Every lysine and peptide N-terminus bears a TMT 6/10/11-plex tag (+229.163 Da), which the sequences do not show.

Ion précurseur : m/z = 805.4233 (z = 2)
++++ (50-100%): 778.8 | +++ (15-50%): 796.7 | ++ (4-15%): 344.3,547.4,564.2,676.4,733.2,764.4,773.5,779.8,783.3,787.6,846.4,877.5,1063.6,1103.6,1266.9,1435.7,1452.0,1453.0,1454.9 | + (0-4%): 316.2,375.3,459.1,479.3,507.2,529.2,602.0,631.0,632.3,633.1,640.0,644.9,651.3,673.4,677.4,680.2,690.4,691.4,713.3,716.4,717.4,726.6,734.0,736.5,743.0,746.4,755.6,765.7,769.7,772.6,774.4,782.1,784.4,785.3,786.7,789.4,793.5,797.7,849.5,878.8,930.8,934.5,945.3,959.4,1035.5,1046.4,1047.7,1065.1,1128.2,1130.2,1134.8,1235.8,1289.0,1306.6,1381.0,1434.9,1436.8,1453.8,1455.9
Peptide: NYGSLIGEATAER
How sure: secure
Molecular formula: C66[13C]4H113N18[15N]O24 | Theoretical neutral mass: 1608.8310 Da | Precursor error: +0.6 ppm | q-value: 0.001
Labelled peaks: 676.4: y6, 733.2: y7, 846.4: y8, 959.4: y9, 1103.6: y11, 344.3: b1, 507.2: b2, 564.2: b3, 651.3: b4, 764.4: b5, 877.5: b6, 934.5: b7, 1063.6: b8, 1134.8: b9, 1435.7: b12, 746.4: b5-H2O, 479.3: a2, 736.5: a5, 547.4: y5 or b3-NH3, 796.7: prec-H2O^2+, 677.4: y6 M+1, 1436.8: b12 M+1

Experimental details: The digest was prepared with trypsin. Acquisition: CID on Orbitrap Fusion Lumos. Fragment tolerance: 0.5 m/z.